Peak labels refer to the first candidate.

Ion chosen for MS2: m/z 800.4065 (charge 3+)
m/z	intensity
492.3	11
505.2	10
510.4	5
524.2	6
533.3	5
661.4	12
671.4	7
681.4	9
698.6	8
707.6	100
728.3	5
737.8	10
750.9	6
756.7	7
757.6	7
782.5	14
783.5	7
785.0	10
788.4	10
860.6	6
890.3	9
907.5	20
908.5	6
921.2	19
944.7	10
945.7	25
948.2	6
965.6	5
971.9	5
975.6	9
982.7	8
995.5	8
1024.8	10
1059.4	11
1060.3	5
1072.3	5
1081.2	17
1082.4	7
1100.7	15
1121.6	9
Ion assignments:
mz,ion
505.2,y4
661.4,y6
907.5,y8
1121.6,y10
945.7,y17^2+
1024.8,y19^2+
1081.2,y20^2+
510.4,b5
948.2,b18^2+
492.3,b5-18
681.4,b13-18^2+
737.8,b14-18^2+
908.5,y8 13C
Match: [Delta:H(2)C(2)]-VIISAPANEEDITIVM[Oxidation]GVNEDK [35%]
Precursor neutral mass: 2398.198 Da

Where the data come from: The sample was taken from Bacillus subtilis subsp. subtilis str. 168. Recorded for this sample: strain: 168 trp+; material: cells (intracellular proteins); extract: Lys-C digest; method: LTQ Orbitrap Elite, CID. Peptides were fragmented with CID. Low-resolution MS/MS; allow 0.5 m/z on fragment masses.